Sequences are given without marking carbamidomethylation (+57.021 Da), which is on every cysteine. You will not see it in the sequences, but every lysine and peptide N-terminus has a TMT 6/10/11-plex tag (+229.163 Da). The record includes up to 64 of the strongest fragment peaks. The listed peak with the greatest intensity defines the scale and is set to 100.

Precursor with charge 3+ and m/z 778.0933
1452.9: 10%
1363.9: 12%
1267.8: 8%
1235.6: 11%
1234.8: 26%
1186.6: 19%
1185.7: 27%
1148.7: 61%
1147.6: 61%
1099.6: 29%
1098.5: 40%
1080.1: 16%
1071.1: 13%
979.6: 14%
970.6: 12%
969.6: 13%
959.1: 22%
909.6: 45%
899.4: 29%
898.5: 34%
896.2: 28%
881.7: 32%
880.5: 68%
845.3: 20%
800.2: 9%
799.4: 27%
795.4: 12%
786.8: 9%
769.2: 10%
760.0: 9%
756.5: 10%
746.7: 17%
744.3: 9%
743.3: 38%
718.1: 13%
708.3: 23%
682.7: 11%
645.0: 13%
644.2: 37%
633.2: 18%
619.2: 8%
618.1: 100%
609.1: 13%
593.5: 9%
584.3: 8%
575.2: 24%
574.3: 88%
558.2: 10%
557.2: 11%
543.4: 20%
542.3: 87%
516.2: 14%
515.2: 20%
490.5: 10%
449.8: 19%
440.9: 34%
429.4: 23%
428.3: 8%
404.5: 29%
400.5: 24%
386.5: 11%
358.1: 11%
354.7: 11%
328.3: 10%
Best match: QALPCVAESPAVHVEVLQR
Probability: 0.99
PTMs: only the fixed ones | Formula: C99[13C]4H171N28[15N]O30S | Cleavages seen: 14 of 18 | Precursor neutral mass: 2331.258 Da
Fragment assignments:
  515.2 y4
  644.2 y5 +E
  743.3 y6 +V
  880.5 y7 +H
  440.9 y7++
  979.6 y8 +V
  490.5 y8++
  1147.6 y10 +PA
  574.3 y10++
  1234.8 y11 +S
  618.1 y11++
  1363.9 y12 +E
  682.7 y12++
  896.2 y16++
  358.1 b1 +Q
  429.4 b2 +A
  542.3 b3 +L
  799.4 b5 +PC
  898.5 b6 +V
  969.6 b7 +A
  1098.5 b8 +E
  1185.7 b9 +S
  593.5 b9++
  1452.9 b12 +PAV
  795.4 b13++ +H
  845.3 b14++ +V
  909.6 b15++ +E
  959.1 b16++ +V
  584.3 b9-H2O++
  718.1 y13++ or b12-H2O++
  543.4 b3 isotope
  744.3 y6 isotope
  800.2 b5 isotope
  881.7 y7 isotope
  1099.6 b8 isotope
  1186.6 b9 isotope

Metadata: Species in the dataset: Homo sapiens and Mus musculus. Sample conditions: material: sorted blood reticulocytes; method: TMT multiplexed, SPS-MS3 with FAIMS; fraction: BPRP fraction 03. Proteolytic enzyme: trypsin. The data were collected using CID fragmentation. Fragment masses are of low resolution, good to about 0.5 m/z.